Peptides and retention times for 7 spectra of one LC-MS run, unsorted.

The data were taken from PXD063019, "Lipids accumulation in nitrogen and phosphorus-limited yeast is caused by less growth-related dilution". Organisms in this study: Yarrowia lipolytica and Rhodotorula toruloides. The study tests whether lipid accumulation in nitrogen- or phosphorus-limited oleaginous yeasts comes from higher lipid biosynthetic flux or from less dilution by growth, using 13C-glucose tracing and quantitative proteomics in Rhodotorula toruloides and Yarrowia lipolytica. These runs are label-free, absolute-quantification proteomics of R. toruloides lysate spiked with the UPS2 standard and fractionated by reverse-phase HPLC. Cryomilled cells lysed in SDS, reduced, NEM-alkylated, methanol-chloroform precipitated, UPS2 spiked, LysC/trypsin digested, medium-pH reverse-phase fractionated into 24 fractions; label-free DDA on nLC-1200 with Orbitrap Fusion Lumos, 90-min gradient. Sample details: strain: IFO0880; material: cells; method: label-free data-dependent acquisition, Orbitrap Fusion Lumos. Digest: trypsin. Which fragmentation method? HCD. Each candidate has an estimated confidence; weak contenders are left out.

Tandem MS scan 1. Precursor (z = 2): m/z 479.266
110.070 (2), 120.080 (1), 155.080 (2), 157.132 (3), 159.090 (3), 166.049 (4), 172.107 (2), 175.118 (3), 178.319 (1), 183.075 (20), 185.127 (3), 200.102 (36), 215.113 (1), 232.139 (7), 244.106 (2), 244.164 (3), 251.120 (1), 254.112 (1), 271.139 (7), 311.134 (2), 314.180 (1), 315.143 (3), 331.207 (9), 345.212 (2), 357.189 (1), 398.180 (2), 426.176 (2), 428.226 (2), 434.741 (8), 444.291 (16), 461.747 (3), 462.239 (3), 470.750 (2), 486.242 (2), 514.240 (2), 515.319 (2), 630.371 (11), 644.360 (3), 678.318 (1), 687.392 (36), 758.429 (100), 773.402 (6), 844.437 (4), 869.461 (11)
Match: AQAGWIVGR
ID confidence: 0.99
Ions assigned: imm(W) 159.090; a(2) 172.107; y(1) 175.118; b(2)-NH3 183.075; b(2) 200.102; y(2)-NH3 215.113; y(2) 232.139; internal GW 244.106; b(3)-NH3 254.112; b(3) 271.139; b(4)-NH3 311.134; y(3)-NH3 314.180; internal AGW 315.143; y(3) 331.207; internal GWI 357.189; internal AGWI 428.226; y(4) 444.291; prec-NH3^2 470.750; a(5) 486.242; b(5) 514.240; y(5) 630.371; y(6) 687.392; y(7) 758.429; y(8)-NH3 869.461
tR = 43.9 min

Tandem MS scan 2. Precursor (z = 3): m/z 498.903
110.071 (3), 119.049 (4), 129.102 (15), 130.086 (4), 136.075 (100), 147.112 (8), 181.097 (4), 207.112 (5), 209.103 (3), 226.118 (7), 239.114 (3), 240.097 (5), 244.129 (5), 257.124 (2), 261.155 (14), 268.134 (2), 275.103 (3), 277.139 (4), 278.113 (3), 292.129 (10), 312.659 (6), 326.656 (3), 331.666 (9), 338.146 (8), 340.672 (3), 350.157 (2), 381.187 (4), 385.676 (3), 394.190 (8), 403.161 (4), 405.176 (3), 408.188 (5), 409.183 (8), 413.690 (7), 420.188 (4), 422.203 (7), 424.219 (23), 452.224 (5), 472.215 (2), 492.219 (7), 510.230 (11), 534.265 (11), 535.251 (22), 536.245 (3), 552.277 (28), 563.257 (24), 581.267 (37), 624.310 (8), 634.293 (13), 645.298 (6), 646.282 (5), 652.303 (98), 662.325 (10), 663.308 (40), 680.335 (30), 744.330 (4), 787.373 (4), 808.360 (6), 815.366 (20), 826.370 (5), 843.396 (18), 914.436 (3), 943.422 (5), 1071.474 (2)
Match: AEHATAAYQQYNK
ID confidence: 0.99
Ions assigned: imm(H) 110.071; y(1)-H2O 129.102; y(1)-NH3 130.086; imm(Y) 136.075; y(1) 147.112; internal HA 209.103; y(2)-NH3 244.129; internal QQ 257.124; y(2) 261.155; internal YN 278.113; internal YQ 292.129; b(7)^2 326.656; b(3) 338.146; y(5)^2 340.672; a(4) 381.187; b(8)^2 408.188; b(4) 409.183; y(6)-NH3^2 413.690; internal YQQ 420.188; y(6)^2 422.203; y(3) 424.219; b(9)^2 472.215; b(5)-H2O 492.219; b(5) 510.230; y(4)-H2O 534.265; y(4)-NH3 535.251; b(10)^2 536.245; y(4) 552.277; b(6)-H2O 563.257; b(6) 581.267; a(7) 624.310; b(7)-H2O 634.293; b(7) 652.303; y(5)-NH3 663.308; y(5) 680.335; a(8) 787.373; b(8) 815.366; y(6)-NH3 826.370; y(6) 843.396; y(7) 914.436; b(9) 943.422; b(10) 1071.474
tR = 17.8 min

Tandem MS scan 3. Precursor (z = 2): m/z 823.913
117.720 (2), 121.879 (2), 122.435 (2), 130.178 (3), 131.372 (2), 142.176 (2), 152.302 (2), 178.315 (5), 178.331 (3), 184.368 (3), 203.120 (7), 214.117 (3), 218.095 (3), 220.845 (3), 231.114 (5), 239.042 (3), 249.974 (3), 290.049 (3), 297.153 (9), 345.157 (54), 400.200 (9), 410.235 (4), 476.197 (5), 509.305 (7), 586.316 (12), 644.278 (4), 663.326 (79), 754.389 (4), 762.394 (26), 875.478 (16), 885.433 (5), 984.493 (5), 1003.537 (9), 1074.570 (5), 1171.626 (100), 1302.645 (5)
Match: MVNMPAQIVPPMYR
ID confidence: 0.99
Ions assigned: a(2) 203.120; internal VN 214.117; b(2) 231.114; internal PAQ 297.153; b(3) 345.157; internal PAQI 410.235; b(4) 476.197; internal PAQIV 509.305; y(10)^2 586.316; b(6) 644.278; y(5) 663.326; y(6) 762.394; y(7) 875.478; b(8) 885.433; b(9) 984.493; y(8) 1003.537; y(9) 1074.570; y(10) 1171.626; y(11) 1302.645
tR = 73.8 min

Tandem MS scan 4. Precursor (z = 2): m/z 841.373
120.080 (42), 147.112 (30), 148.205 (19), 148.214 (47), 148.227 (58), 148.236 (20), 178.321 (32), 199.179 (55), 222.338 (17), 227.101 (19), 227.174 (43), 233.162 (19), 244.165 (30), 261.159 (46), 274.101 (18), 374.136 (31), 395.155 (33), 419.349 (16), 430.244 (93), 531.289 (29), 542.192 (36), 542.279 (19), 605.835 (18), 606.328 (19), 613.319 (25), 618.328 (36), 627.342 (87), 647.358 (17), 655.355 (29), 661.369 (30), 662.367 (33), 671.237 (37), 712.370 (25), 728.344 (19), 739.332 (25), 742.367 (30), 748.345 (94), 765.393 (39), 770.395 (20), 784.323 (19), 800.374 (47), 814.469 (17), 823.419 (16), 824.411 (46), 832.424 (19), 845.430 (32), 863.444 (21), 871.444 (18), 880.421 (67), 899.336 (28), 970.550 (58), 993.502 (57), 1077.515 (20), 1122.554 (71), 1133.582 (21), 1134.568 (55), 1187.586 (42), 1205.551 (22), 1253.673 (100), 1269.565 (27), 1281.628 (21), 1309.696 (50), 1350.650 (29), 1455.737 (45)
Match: EGPEM(+15.99)ELDFSTPWK
ID confidence: 0.99
Ions assigned: imm(F) 120.080; y(1) 147.112; internal PEM(+15.99) 374.136; b(4)-H2O 395.155; y(3) 430.244; y(4) 531.289; b(5)-H2O 542.192; y(5) 618.328; b(6)-H2O 671.237; y(12)-H2O^2 739.332; y(12)^2 748.345; y(6) 765.393; b(7)-H2O 784.323; y(7) 880.421; b(8)-H2O 899.336; y(8) 993.502; y(9) 1122.554; y(10) 1269.565
tR = 71.2 min

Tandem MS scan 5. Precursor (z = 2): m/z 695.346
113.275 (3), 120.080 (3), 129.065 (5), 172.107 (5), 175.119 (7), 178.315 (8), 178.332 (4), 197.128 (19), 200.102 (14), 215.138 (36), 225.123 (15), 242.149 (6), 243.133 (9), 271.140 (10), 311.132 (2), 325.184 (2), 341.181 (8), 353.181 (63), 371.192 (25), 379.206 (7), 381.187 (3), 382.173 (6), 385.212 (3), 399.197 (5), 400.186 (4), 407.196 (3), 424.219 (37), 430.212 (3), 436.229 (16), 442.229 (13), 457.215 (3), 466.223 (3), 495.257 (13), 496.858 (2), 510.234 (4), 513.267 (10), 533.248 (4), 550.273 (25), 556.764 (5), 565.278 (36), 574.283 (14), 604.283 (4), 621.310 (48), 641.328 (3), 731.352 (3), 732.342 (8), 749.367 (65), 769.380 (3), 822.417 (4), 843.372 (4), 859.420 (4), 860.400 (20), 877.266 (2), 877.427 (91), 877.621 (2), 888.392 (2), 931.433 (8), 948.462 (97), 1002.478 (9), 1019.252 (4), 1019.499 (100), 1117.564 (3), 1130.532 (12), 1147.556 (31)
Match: EIQAAQQANGGFR
ID confidence: 0.99
Ions assigned: imm(F) 120.080; internal QA-CO 172.107; y(1) 175.119; internal QA 200.102; a(2) 215.138; b(2)-H2O 225.123; internal IQ 242.149; b(2) 243.133; internal QAA 271.140; b(3)-H2O 353.181; b(3) 371.192; y(3) 379.206; internal QAAQ 399.197; b(4)-H2O 424.219; y(4) 436.229; b(4) 442.229; y(9)-NH3^2 466.223; b(5)-H2O 495.257; b(5) 513.267; y(5)-NH3 533.248; y(5) 550.273; y(11)^2 574.283; y(6)-NH3 604.283; y(6) 621.310; b(6) 641.328; y(7)-NH3 732.342; y(7) 749.367; b(7) 769.380; b(8)-H2O 822.417; y(8)-NH3 860.400; y(8) 877.427; y(9)-NH3 931.433; y(9) 948.462; y(10)-NH3 1002.478; y(10) 1019.499; y(11)-NH3 1130.532; y(11) 1147.556
tR = 30.0 min

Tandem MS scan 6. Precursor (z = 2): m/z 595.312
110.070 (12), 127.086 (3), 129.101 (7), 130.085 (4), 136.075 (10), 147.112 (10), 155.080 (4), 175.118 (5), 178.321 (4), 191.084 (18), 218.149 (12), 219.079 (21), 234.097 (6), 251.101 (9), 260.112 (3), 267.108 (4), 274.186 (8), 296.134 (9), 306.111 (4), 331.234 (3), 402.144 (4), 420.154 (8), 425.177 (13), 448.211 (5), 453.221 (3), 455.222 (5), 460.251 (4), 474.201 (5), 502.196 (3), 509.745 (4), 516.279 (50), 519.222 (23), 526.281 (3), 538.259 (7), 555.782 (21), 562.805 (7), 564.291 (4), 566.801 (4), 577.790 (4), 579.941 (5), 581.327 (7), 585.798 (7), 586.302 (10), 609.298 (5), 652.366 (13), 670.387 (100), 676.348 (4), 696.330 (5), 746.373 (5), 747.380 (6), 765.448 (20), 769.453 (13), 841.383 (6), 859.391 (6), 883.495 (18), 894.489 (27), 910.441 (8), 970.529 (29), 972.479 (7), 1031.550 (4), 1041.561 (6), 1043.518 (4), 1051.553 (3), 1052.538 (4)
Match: GTHELASYLAK
ID confidence: 0.99
Ions assigned: imm(H) 110.070; y(1)-H2O 129.101; y(1)-NH3 130.085; imm(Y) 136.075; y(1) 147.112; y(2) 218.149; b(3) 296.134; y(3) 331.234; b(4) 425.177; y(9)^2 516.279; b(5) 538.259; y(10)^2 566.801; y(5) 581.327; prec-H2O^2 586.302; b(6) 609.298; y(6) 652.366; b(7) 696.330; y(7) 765.448; b(8)-H2O 841.383; b(8) 859.391; y(8) 894.489; b(9) 972.479; y(9) 1031.550; b(10) 1043.518
tR = 38.3 min

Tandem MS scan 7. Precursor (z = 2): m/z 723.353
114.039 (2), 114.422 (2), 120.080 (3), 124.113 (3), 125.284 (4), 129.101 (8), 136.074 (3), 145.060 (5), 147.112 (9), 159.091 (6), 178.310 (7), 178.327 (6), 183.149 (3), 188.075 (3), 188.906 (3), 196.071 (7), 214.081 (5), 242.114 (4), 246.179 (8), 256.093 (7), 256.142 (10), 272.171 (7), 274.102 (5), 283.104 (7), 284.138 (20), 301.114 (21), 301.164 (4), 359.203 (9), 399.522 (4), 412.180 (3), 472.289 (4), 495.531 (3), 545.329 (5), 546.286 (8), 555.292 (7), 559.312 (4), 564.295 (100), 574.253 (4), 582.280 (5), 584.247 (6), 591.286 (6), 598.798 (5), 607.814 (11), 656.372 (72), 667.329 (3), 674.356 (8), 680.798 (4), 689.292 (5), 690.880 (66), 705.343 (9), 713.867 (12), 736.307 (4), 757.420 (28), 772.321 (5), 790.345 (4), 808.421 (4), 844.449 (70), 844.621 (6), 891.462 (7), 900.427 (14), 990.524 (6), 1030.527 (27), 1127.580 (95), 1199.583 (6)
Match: GSSSPWSTPSLSPR
ID confidence: 0.99
Ions assigned: b(2) 145.060; imm(W) 159.091; b(3)-H2O 214.081; internal PW-CO 256.142; y(2) 272.171; internal PW 284.138; b(4)-H2O 301.114; y(3) 359.203; y(4) 472.289; y(10)-H2O^2 555.292; y(5) 559.312; y(10)^2 564.295; b(6)-H2O 584.247; y(11)-H2O^2 598.798; y(11)^2 607.814; y(6) 656.372; b(7) 689.292; y(7) 757.420; b(8)-H2O 772.321; b(8) 790.345; y(8) 844.449; y(9) 1030.527; y(10) 1127.580
tR = 53.0 min